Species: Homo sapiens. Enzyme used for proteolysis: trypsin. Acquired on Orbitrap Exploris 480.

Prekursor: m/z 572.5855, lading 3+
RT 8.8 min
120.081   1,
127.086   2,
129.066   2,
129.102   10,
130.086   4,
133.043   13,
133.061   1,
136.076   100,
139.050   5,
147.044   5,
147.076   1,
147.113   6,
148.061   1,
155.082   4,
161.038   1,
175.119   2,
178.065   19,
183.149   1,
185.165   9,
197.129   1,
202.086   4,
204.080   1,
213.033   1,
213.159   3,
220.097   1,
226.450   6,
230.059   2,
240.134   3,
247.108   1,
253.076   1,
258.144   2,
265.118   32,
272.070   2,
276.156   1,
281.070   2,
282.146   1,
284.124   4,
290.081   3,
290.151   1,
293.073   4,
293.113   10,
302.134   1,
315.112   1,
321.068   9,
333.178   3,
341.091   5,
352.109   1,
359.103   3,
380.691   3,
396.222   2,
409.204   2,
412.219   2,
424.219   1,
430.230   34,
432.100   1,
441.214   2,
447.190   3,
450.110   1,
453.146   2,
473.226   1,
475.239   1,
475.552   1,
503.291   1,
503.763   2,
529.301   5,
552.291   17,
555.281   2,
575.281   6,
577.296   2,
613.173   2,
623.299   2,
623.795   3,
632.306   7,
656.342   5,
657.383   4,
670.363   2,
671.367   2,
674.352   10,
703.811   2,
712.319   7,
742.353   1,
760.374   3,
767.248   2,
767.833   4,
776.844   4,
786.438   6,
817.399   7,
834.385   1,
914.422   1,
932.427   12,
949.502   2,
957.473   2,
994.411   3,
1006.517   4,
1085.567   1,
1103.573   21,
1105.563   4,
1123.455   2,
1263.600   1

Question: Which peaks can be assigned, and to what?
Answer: 147.11 = y1 | 276.16 = y2 | 333.18 = y3 | 430.23 = y4 | 529.30 = y5 | 786.44 = y7 | 949.50 = y8 | 1006.52 = y9 | 503.76 = y9^2 | 1103.57 = y10 | 552.29 = y10^2 | 1263.60 = y11 | 632.31 = y11^2 | 712.32 = y12^2 | 776.84 = y13^2 | 293.11 = b2 | 453.15 = b3 | 613.17 = b4 | 767.25 = b6 | 129.10 = y1-H2O | 130.09 = y1-NH3 | 258.14 = y2-H2O | 412.22 = y4-H2O | 1085.57 = y10-H2O | 623.30 = y11-H2O^2 | 623.80 = y11-NH3^2 | 703.81 = y12-NH3^2 | 767.83 = y13-H2O^2 | 265.12 = a2 | 127.09 = PG-CO internal | 155.08 = PG internal | 197.13 = VP internal | 272.07 = EC(cam)-H2O internal | 284.12 = PGE internal | 290.08 = EC(cam) internal | 293.07 = C(cam)C(cam)-CO internal | 315.11 = C(cam)PG internal | 321.07 = C(cam)C(cam) internal | 432.10 = EC(cam)C(cam)-H2O internal | 447.19 = PGYE internal | 450.11 = EC(cam)C(cam) internal | 575.28 = PGYEK internal | 674.35 = PGYEKV internal | 133.04 = immonium C(cam) | 136.08 = immonium Y

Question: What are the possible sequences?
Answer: YEC(cam)C(cam)PGYEKVPGEK [99%]